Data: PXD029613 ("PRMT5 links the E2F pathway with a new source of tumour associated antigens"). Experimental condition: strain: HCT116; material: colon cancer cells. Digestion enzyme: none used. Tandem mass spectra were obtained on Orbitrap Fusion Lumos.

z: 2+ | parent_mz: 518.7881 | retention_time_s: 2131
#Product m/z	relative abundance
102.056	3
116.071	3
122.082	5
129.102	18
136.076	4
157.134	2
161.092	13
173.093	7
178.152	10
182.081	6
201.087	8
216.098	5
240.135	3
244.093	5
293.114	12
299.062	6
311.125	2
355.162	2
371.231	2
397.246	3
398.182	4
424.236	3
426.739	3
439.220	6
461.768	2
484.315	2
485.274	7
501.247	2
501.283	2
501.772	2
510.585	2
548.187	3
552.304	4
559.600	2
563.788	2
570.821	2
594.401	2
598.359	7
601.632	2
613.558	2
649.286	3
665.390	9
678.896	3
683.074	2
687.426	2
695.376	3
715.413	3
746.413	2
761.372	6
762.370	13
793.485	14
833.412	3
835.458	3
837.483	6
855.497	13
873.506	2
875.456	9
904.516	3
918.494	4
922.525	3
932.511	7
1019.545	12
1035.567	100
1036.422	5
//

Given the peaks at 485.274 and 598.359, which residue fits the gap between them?
That is a gap of 113.085, so it matches leucine or isoleucine (L/I) (residue mass 113.084).

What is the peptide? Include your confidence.
NEKLLKEY (prob. 99%)

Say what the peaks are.
| m/z | ion |
|---|---|
| 102.056 | E immonium |
| 136.076 | Y immonium |
| 182.081 | y1 |
| 216.098 | a2 |
| 244.093 | b2 |
| 293.114 | y2-H2O |
| 311.125 | y2 |
| 355.162 | b3-NH3 |
| 371.231 | internal-EKL |
| 397.246 | y6²⁺ |
| 439.220 | y3 |
| 461.768 | y7²⁺ |
| 484.315 | internal-EKLL |
| 485.274 | b4 |
| 552.304 | y4 |
| 598.359 | b5 |
| 665.390 | y5 |
| 793.485 | y6 |
| 837.483 | b7-H2O |
| 855.497 | b7 |
| 904.516 | y7-H2O |
| 922.525 | y7 |

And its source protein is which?
DNA topoisomerase 1 (TOP1, P11387), residues 331 to 338.

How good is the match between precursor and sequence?
Since the calculated m/z is 518.7873, the error works out to +1.5 ppm.

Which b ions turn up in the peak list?
b2, b4, b5 and b7.

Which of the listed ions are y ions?
y1, y2, y3, y4, y5, y6 and y7.